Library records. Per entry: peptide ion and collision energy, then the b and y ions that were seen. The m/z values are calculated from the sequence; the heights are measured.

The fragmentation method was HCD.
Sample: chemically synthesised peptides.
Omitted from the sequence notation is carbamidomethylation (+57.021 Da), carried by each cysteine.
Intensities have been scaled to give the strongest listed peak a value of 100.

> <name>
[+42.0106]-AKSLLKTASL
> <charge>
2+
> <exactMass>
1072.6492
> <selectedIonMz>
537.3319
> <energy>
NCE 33
 ProductMz    Abund % assignment
================================
   132.102         37         y1
   219.134        100         y2
   242.150         26         b2
   290.171          6         y3
   329.182         51         b3
   391.219          9         y4
   392.750          7       b7++
   428.269         10       b8++
   442.266         16         b4
   480.808         65       y9++
   519.314         76         y5
   555.350         20         b5
   632.398         57         y6
   683.445         14         b6
   745.482         29         y7
   784.493          6         b7
   832.514         62         y8
   855.530         12         b8
   942.562          6         b9
   960.609          6         y9

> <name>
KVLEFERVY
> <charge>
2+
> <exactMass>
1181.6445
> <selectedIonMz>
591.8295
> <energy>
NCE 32
 ProductMz    Abund % assignment
================================
   182.081          2         y1
   228.171          6         b2
   341.255          3         b3
   437.251          5         y3
   451.758          4       b7++
   470.297          2         b4
   566.293          5         y4
   713.362         22         y5
   746.408          3         b6
   842.404         29         y6
   955.488        100         y7
  1054.557         37         y8

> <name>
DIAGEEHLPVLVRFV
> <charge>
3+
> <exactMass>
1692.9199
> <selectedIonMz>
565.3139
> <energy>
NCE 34
 ProductMz    Abund % assignment
================================
   118.086          5         y1
   229.118         41         b2
   265.155          2         y2
   300.155          5         b3
   415.268          7       y7++
   421.256          7         y3
   520.324          8         y4
   540.340          7       y9++
   604.861          5      y10++
   633.408         14         y5
   669.382          3      y11++
   697.893         24      y12++
   732.477          4         y6
   733.412         98      y13++
   752.321          2         b7
   829.529        100         y7
   865.405          2         b8
   942.614         13         y8
  1079.672          3         y9

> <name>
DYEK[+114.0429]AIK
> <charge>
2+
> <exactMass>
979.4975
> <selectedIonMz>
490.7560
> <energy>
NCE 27
 ProductMz    Abund % assignment
================================
   147.113         38         y1
   260.197         14         y2
   279.098         27         b2
   331.234         16         y3
   351.711          2       y5++
   408.140          6         b3
   433.243         20       y6++
   573.372         39         y4
   650.278          4         b4
   702.414        100         y5
   721.315         10         b5
   834.399         12         b6
   865.478          3         y6

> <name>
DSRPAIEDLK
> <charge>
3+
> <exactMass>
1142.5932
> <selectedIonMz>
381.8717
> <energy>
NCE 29
 ProductMz    Abund % assignment
================================
   147.113         55         y1
   180.087          2       b3++
   203.066          2         b2
   228.614          1       b4++
   260.197         76         y2
   264.132          3       b5++
   309.179          2       y5++
   359.167         39         b3
   375.224         18         y3
   456.220          2         b4
   471.274          8       y8++
   504.266         47         y4
   514.790          9       y9++
   527.257        100         b5
   617.350         13         y5
   640.341         13         b6
   688.388          5         y6
   769.384         15         b7
   785.440          2         y7
   884.411          2         b8

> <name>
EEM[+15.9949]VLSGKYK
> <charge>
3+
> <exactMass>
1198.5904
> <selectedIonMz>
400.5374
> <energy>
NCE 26
 ProductMz    Abund % assignment
================================
   147.113          7         y1
   248.150          7       y4++
   291.666         55       y5++
   310.176         12         y2
   348.208         55       y6++
   397.742         24       y7++
   406.128          9         b3
   438.271          2         y3
   471.260         31       y8++
   495.293         28         y4
   505.196          6         b4
   535.781          4       y9++
   582.325        100         y5
   695.409         33         y6
   794.477          4         y7

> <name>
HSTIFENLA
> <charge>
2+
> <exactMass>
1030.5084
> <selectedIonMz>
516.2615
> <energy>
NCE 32
 ProductMz    Abund % assignment
================================
   203.139         19         y2
   225.098         13         b2
   293.653          6       b5++
   317.182          2         y3
   326.146          8         b3
   358.174         12       b6++
   415.196          3       b7++
   439.230         64         b4
   471.738          8       b8++
   586.298         55         b5
   706.377          1         y6
   715.341         53         b6
   829.384        100         b7
   942.468          2         b8

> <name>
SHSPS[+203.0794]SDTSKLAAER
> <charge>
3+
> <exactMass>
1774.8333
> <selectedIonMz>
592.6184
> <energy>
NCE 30
 ProductMz    Abund % assignment
================================
   175.119          6         y1
   225.098        100         b2
   312.130         51         b3
   344.211          3       y6++
   350.151          1       b5++
   375.199          4         y3
   438.251          8       y8++
   446.236         13         y4
   539.280          2      y10++
   559.320         17         y5
   687.415          4         y6
   732.862          5      y12++
   774.447          4         y7
   776.378          7      y13++
   875.495          7         y8
   990.521          2         y9
  1077.553          3        y10

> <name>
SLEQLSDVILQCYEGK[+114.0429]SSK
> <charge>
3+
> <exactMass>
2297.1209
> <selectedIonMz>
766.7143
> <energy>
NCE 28
 ProductMz    Abund % assignment
================================
   147.113         11         y1
   201.123        100         b2
   234.145         12         y2
   321.177         36         y3
   330.166         33         b3
   458.225         27         b4
   536.740         10       y8++
   563.315          9         y4
   571.309         18         b5
   600.769         11       y9++
   620.336         50         y5
   657.311         30      y10++
   658.341          9         b6
   713.853         21      y11++
   749.379         42         y6
   763.388         18      y12++
   773.368          8         b7
   820.901         17      y13++
   864.417         76      y14++
   872.436         28         b8
   912.442         55         y7
   920.959         52      y15++
   984.988         33      y16++
  1049.510         40      y17++
  1072.473         93         y8
  1098.604          6        b10
  1200.531         72         y9
  1313.615         65        y10
  1426.699         22        y11
  1525.768          5        y12